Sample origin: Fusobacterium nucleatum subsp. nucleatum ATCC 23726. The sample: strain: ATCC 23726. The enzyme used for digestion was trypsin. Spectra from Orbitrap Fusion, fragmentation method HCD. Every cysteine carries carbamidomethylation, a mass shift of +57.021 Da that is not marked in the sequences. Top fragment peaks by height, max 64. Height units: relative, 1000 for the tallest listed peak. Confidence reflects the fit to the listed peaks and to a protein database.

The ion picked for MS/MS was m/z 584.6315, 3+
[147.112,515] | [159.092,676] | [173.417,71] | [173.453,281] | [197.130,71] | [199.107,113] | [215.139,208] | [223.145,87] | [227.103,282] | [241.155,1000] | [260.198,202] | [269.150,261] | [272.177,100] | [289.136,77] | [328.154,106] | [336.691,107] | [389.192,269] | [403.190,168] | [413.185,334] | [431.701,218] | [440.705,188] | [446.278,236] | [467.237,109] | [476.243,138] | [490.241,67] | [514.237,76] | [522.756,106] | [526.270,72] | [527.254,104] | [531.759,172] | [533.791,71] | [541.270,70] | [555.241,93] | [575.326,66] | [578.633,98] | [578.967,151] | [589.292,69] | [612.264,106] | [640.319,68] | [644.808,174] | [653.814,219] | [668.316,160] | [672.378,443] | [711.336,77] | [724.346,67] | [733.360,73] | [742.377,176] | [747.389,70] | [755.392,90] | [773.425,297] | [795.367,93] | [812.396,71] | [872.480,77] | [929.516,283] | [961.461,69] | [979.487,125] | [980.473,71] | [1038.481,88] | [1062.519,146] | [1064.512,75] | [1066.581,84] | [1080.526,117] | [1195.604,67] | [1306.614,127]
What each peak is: y1 = 147.11 | y2 = 260.20 | y3 = 446.28 | y4 = 575.33 | y5 = 672.38 | y5^2 = 336.69 | y6 = 773.43 | y7 = 872.48 | y8 = 929.52 | y9 = 1066.58 | y9^2 = 533.79 | y10 = 1195.60 | y12^2 = 742.38 | b2 = 269.15 | b7^2 = 440.71 | b8 = 979.49 | b8^2 = 490.24 | b9 = 1080.53 | b10^2 = 589.29 | b11 = 1306.61 | b11^2 = 653.81 | y12-H2O^2 = 733.36 | b5-H2O = 668.32 | b6-H2O^2 = 403.19 | b7-H2O^2 = 431.70 | b8-H2O = 961.46 | b9-H2O = 1062.52 | b9-H2O^2 = 531.76 | b11-H2O^2 = 644.81 | a2 = 241.16 | precursor-H2O^3 = 578.63 | precursor-NH3^3 = 578.97 | internal TP = 199.11 | internal PE = 227.10 | internal CK = 289.14 | internal TPE = 328.15 | internal PEW = 413.19 | internal TPEW = 514.24 | internal PEWI = 526.27 | internal CKEH = 555.24 | immonium W = 159.09
Likeliest peptide: [Delta:H(2)C(2)]-ELCKEHGVTPEWIK
ID confidence: 85%
Other possibilities: none
Modifications: an acetaldehyde adduct on the N-terminus
Mass error: +0.8 ppm
Explained intensity: 76%
Bonds covered: 11 of 13
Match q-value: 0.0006
Source protein: Acetyl-CoA C-acetyltransferase (atoB, D5RE94)
Species: Fusobacterium nucleatum
Precursor neutral mass: 1750.873 Da